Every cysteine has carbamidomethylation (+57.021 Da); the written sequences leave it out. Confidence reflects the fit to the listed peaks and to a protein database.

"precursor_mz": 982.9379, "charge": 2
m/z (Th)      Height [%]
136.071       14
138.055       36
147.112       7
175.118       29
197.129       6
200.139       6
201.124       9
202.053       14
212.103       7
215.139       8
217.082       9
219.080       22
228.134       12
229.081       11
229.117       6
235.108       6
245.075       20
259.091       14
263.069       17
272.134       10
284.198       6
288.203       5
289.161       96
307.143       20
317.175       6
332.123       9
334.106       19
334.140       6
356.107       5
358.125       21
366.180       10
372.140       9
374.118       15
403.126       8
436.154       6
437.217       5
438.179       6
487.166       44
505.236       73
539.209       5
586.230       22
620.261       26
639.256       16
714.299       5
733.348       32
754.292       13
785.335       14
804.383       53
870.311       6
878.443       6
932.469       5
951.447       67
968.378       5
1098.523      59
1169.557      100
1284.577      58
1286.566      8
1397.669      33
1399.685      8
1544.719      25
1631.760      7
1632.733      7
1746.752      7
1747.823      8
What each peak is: 175.118: y1; 201.124: internal LD-CO; 217.082: internal DT; 219.080: b2; 229.117: internal LD; 235.108: internal SF; 263.069: internal M[Oxidation]D; 272.134: y2-NH3; 289.161: y2; 334.106: b3; 334.140: internal DAF; 366.180: internal AFF; 403.126: b4-H2O; 437.217: internal AFFA; 505.236: y4; 620.261: y5; 733.348: y6; 804.383: y7; 951.447: y8; 1098.523: y9; 1169.557: y10; 1284.577: y11; 1397.669: y12; 1544.719: y13; 1631.760: y14
Candidate peptides: {"AM[Oxidation]DSFLDAFFALDTDNR": 0.99}
Mods: oxidation on M2 | Elemental formula: C86H125N21O30S | Intensity explained: 64% | Bonds covered: 14 of 16 | From protein: Putative tegumental protein; Tegumental antigen (A0A3Q0KHY3) | Organism: Schistosoma mansoni | Neutral mass: 1963.861 Da | Residues whose order the peaks leave open: A1-M2, T14-D15

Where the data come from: Sampled organism(s): Schistosoma mansoni. The sample: material: male head; time: adult, 45 days after mouse infection; sex: male. Proteolysis: trypsin.